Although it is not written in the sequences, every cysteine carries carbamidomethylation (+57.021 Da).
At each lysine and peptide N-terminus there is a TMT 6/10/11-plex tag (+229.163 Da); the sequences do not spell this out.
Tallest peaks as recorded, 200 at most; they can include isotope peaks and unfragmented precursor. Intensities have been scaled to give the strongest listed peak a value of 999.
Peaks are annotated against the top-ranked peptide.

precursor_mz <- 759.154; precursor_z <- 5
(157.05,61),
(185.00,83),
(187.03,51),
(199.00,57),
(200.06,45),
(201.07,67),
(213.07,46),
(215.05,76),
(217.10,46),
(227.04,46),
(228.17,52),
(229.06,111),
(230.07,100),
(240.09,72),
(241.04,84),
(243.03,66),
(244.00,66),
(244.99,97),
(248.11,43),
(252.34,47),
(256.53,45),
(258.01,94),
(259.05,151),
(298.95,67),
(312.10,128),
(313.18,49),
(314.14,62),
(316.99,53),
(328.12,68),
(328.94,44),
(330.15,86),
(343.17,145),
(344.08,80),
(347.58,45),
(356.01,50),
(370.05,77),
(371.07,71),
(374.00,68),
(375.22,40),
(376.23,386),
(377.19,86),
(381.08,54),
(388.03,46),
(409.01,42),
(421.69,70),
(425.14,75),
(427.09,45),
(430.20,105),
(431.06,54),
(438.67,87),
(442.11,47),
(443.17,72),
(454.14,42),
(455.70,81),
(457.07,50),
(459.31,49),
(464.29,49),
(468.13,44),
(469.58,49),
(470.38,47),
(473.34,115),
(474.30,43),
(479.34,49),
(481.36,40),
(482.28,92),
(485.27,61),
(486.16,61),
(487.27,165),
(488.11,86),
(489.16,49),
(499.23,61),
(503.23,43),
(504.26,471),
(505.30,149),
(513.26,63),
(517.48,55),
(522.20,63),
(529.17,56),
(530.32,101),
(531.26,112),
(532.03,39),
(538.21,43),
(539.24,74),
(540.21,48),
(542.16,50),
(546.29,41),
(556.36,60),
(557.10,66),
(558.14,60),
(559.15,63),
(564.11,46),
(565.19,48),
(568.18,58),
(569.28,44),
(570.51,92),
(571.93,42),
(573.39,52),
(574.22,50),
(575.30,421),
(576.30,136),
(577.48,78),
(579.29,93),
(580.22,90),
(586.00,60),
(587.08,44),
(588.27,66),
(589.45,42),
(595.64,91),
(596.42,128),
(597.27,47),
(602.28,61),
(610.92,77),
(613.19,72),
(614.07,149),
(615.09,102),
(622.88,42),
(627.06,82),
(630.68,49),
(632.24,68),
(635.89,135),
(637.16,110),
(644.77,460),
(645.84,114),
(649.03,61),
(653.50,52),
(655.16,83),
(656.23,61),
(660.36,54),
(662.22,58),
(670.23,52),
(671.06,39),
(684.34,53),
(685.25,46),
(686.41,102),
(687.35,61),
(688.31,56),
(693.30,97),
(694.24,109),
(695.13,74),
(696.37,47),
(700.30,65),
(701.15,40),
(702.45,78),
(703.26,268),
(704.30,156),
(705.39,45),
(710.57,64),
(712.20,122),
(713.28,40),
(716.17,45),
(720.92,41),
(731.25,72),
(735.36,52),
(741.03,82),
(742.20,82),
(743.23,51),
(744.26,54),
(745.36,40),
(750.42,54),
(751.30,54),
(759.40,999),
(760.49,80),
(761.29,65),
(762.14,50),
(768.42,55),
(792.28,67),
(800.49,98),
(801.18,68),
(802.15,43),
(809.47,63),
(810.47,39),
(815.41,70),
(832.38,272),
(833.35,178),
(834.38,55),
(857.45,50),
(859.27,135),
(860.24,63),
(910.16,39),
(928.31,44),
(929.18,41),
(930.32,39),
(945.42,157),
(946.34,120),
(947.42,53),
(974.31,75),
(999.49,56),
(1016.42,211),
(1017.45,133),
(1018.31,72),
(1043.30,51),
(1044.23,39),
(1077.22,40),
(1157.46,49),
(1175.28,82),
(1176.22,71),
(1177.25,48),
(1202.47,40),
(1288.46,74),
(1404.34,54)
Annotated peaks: 376.23: y1 +K, 504.26: y2 +Q, 575.30: y3 +A, 703.26: y4 +Q, 832.38: y5 +E, 945.42: y6 +L, 1016.42: y7 +A, 655.16: b4, 712.20: b5 +G, 859.27: b6 +M(ox), 974.31: b7 +D, 1175.28: b9 +SN, 1288.46: b10 +I, 644.77: b10^2, 487.27: y2-NH3, 637.16: b4-H2O, 694.24: b5-H2O, 1043.30: b8-H2O, 259.05: a1, 377.19: y1 13C, 505.30: y2 13C, 576.30: y3 13C, 704.30: y4 13C, 713.28: b5 13C, 833.35: y5 13C, 860.24: b6 13C, 946.34: y6 13C, 1017.45: y7 13C, 1176.22: b9 13C
Best match: GSNS(ph)GM(ox)DSNIDLTIVEDEEEESVALEQAQK
P(correct): 60%
Alternative assignments: GS(ph)NSGM(ox)DSNIDLTIVEDEEEESVALEQAQK (35%)

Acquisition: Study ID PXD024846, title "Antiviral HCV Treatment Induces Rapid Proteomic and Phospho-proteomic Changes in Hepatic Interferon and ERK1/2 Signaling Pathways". Biological source: Homo sapiens. Sample conditions: material: liver biopsy; clinical group: chronic hepatitis C virus infection; treatment: before and after direct-acting antiviral therapy mixed in TMT plex. Measurements were performed with Orbitrap Fusion as the instrument. MS2 resolution: low (0.5 m/z tolerance).